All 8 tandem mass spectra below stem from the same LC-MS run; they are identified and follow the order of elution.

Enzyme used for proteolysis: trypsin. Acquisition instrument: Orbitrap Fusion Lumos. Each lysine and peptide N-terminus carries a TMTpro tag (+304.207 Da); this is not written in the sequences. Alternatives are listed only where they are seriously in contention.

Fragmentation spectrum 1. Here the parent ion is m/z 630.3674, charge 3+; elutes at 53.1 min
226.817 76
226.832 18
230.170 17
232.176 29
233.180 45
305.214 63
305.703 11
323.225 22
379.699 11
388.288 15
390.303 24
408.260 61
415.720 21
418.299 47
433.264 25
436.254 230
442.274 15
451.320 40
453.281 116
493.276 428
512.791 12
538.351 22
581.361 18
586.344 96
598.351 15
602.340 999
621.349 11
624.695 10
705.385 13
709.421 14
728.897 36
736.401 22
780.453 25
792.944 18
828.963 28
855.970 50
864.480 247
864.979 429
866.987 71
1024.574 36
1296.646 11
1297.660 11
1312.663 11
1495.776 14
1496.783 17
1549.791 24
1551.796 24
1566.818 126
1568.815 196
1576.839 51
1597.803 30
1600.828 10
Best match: IYQRPFGGQSK
Confidence in the match: good
Alternative assignments: none
PTMs: only the fixed ones | Elemental formula: C74[13C]14H139N19[15N]4O22 | Monoisotopic mass: 1888.0816 Da | Observed mass: 1888.080 Da
Fragment matches:
- y1, 451.320
- y2, 538.351
- y5, 780.453
- y7, 1024.574
- y7 2+, 512.791
- y10 2+, 736.401
- b1, 418.299
- b2, 581.361
- b3, 709.421
- b4 2+, 433.264
- a1, 390.303
- precursor-NH3 3+, 624.695
- whole tag, 305.214

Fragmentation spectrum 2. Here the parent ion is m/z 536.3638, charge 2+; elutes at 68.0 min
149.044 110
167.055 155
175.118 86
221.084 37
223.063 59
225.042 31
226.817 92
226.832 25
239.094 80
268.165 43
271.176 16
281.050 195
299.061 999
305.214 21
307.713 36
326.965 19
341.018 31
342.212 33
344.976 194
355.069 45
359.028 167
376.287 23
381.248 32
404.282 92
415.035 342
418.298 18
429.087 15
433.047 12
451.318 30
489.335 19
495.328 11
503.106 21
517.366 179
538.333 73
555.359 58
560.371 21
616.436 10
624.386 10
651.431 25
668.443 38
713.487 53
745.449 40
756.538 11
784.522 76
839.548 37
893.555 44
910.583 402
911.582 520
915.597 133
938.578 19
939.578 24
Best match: VIPVAIR
Confidence in the match: good
Alternative assignments: none
PTMs: only the fixed ones | Elemental formula: C44[13C]7H91N11[15N]2O11 | Monoisotopic mass: 1070.7137 Da | Observed mass: 1070.713 Da
Fragment matches:
- y1, 175.118
- y5, 555.359
- y6, 668.443
- b1, 404.282
- b2, 517.366
- b4, 713.487
- b5, 784.522
- y2-NH3, 271.176
- y3-NH3, 342.212
- y5-NH3, 538.333
- a1, 376.287
- whole tag, 305.214

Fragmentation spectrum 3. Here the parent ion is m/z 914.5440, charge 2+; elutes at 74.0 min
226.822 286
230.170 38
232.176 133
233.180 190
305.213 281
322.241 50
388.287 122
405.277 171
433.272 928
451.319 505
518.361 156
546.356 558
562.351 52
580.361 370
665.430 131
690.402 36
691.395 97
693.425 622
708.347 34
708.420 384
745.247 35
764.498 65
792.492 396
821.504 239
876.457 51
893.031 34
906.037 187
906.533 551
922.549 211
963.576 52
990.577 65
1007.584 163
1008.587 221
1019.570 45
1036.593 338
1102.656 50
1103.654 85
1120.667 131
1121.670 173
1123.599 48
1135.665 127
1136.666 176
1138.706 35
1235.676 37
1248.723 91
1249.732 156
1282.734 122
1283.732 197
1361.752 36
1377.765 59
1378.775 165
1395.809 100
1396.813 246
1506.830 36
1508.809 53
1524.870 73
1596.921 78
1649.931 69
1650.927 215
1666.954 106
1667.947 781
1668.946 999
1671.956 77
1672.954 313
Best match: QLFVNTLQEK
Confidence in the match: firm
Alternative assignments: none
PTMs: only the fixed ones | Elemental formula: C71[13C]14H140N16[15N]4O23 | Monoisotopic mass: 1827.0751 Da | Observed mass: 1827.073 Da
Fragment matches:
- y1, 451.319
- y2, 580.361
- y3, 708.420
- y4, 821.504
- y5, 922.549
- y6, 1036.593
- y7, 1135.665
- y8, 1282.734
- y9, 1395.809
- b1, 433.272
- b2, 546.356
- b3, 693.425
- b4, 792.492
- b5, 906.533
- b6, 1007.584
- b7, 1120.667
- b8, 1248.723
- b9, 1377.765
- y2-H2O, 562.351
- y3-NH3, 691.395
- y6-NH3, 1019.570
- b7-H2O, 1102.656
- a1, 405.277
- a2, 518.361
- a3, 665.430
- a4, 764.498
- precursor-NH3 2+, 906.037
- whole tag, 305.213
- b7 M+1, 1121.670
- y7 M+1, 1136.666

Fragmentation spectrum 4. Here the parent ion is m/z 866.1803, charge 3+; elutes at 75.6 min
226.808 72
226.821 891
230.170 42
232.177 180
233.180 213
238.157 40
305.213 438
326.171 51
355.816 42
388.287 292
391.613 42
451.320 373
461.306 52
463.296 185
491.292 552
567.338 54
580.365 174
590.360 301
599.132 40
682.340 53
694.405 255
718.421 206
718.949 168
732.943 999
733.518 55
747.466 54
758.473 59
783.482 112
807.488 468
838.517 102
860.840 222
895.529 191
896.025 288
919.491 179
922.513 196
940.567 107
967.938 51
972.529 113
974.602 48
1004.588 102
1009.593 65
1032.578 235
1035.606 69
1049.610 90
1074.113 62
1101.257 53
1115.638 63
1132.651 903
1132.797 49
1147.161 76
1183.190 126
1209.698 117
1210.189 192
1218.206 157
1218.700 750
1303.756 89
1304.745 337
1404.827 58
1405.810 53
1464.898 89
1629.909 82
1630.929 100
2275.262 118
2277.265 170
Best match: WVQSNLKPLDINEK
Confidence in the match: firm
Alternative assignments: none
PTMs: only the fixed ones | Elemental formula: C100[13C]21H197N23[15N]6O32 | Monoisotopic mass: 2595.5206 Da | Observed mass: 2595.519 Da
Fragment matches:
- y1, 451.320
- y2, 580.365
- y3, 694.405
- y4, 807.488
- y5, 922.513
- y6, 1035.606
- y7, 1132.651
- b1, 491.292
- b2, 590.360
- b3, 718.421
- b5, 919.491
- b6, 1032.578
- b7 2+, 732.943
- b10 2+, 895.529
- y7-NH3, 1115.638
- a1, 463.296
- a6, 1004.588
- internal PLD, 326.171
- internal PLDINE, 682.340
- internal SNLK, 747.466
- internal KPLD, 758.473
- whole tag, 305.213
- b10 2+ M+1, 896.025

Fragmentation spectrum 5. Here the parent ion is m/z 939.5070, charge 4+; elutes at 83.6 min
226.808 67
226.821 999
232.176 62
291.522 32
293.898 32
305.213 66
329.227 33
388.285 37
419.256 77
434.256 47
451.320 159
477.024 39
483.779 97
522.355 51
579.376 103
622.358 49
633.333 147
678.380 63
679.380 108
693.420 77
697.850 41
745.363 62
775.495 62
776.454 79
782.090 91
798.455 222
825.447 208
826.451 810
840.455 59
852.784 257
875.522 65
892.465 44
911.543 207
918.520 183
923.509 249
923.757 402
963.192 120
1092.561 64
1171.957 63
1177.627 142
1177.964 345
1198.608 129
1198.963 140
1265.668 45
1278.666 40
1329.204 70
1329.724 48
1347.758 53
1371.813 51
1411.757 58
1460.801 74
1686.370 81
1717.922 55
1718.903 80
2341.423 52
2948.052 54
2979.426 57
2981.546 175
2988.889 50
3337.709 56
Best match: NMFIRPSDEELAGFKPDFIVM(+15.99)NGAK
Confidence in the match: good
Alternative assignments: none
PTMs: oxidation on M21 | Elemental formula: C151[13C]21H271N35[15N]6O47S2 | Monoisotopic mass: 3754.0044 Da | Observed mass: 3753.999 Da
Fragment matches:
- y1, 451.320
- y2, 522.355
- y3, 579.376
- y4, 693.420
- y5, 840.455
- y10, 1411.757
- b1, 419.256
- b5 2+, 483.779
- b8, 1265.668
- b8 2+, 633.333
- b9 2+, 697.850
- b15 3+, 782.090
- b17 2+, 1278.666
- b17 3+, 852.784
- y5-CH4SO, 776.454
- y6-CH4SO, 875.522
- y10-CH4SO, 1347.758
- precursor-CH4SO 4+, 923.509
- whole tag, 305.213
- precursor-CH4SO 4+ M+1, 923.757

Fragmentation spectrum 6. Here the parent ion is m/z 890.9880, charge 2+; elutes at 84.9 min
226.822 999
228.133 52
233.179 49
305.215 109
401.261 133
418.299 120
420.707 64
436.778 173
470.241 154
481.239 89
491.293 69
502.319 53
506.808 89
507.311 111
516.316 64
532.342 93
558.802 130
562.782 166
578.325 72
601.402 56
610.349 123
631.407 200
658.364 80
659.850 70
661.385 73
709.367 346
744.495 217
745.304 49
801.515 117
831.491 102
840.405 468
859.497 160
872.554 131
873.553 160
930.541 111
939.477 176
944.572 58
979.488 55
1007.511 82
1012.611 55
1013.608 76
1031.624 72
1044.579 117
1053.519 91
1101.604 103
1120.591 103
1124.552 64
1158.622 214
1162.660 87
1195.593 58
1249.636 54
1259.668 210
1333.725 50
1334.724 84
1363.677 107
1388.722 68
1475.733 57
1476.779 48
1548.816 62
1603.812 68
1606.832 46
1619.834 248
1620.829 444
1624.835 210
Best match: LNELGLQFMQGAR
Confidence in the match: good
Alternative assignments: none
PTMs: only the fixed ones | Elemental formula: C72[13C]7H130N20[15N]2O22S | Monoisotopic mass: 1779.9626 Da | Observed mass: 1779.961 Da
Fragment matches:
- y9, 1007.511
- y10, 1120.591
- y11, 1249.636
- y12, 1363.677
- b1, 418.299
- b2, 532.342
- b3, 661.385
- b5, 831.491
- b6, 944.572
- b9-NH3, 1333.725
- whole tag, 305.215

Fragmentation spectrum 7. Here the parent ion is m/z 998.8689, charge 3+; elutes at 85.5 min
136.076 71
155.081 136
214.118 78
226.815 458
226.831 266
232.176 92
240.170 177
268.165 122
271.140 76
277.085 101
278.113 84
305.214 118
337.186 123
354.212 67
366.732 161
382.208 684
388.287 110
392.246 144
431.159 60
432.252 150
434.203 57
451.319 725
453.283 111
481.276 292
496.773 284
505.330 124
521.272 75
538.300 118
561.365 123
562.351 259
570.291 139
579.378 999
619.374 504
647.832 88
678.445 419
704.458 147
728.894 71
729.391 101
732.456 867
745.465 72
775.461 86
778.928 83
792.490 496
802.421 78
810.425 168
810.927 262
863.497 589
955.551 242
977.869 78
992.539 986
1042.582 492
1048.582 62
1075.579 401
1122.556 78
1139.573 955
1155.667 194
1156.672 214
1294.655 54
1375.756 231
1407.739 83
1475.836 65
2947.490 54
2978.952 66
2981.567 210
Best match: SINLMEM(+15.99)PGLNVGYLSYNVQK
Confidence in the match: firm
Alternative assignments: none
PTMs: oxidation on M7 | Elemental formula: C121[13C]14H218N28[15N]4O39S2 | Monoisotopic mass: 2993.5851 Da | Observed mass: 2993.585 Da
Fragment matches:
- y1, 451.319
- y2, 579.378
- y3, 678.445
- y4, 792.490
- y5, 955.551
- y6, 1042.582
- y7, 1155.667
- y9, 1375.756
- b1, 392.246
- b2, 505.330
- b3, 619.374
- b4, 732.456
- b5, 863.497
- b6, 992.539
- b7, 1139.573
- y2-H2O, 561.365
- y2-NH3, 562.351
- y4-NH3, 775.461
- b7-CH4SO, 1075.579
- b7-NH3, 1122.556
- a4, 704.458
- internal PG, 155.081
- internal NV, 214.118
- internal PGL, 268.165
- internal NVG, 271.140
- internal EM(+15.99), 277.085
- internal YN, 278.113
- internal PGLN, 382.208
- internal EM(+15.99)PG, 431.159
- internal NVGY, 434.203
- internal PGLNV, 481.276
- internal PGLNVG, 538.300
- imm Y, 136.076
- whole tag, 305.214
- y7 M+1, 1156.672

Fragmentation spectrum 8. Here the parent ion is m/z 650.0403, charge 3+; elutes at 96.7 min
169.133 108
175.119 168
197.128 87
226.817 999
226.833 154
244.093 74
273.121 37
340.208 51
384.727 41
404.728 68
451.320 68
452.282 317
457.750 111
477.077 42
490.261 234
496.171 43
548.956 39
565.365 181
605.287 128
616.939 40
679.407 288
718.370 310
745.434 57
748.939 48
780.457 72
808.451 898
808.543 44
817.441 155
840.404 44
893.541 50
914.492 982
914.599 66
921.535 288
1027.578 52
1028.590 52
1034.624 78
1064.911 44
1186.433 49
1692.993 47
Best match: FINELLPVIDSLDR
Confidence in the match: firm
Alternative assignments: none
PTMs: only the fixed ones | Elemental formula: C83[13C]7H147N19[15N]2O26 | Monoisotopic mass: 1947.1002 Da | Observed mass: 1947.099 Da
Fragment matches:
- y1, 175.119
- y4, 490.261
- y5, 605.287
- y6, 718.370
- y7, 817.441
- y8, 914.492
- y8 2+, 457.750
- y9, 1027.578
- b1, 452.282
- b2, 565.365
- b3, 679.407
- b4, 808.451
- b5, 921.535
- b6, 1034.624
- y2-NH3, 273.121
- a4, 780.457
- a5, 893.541
- internal PV-CO, 169.133
- internal PV, 197.128
- internal NE, 244.093
- y9 M+1, 1028.590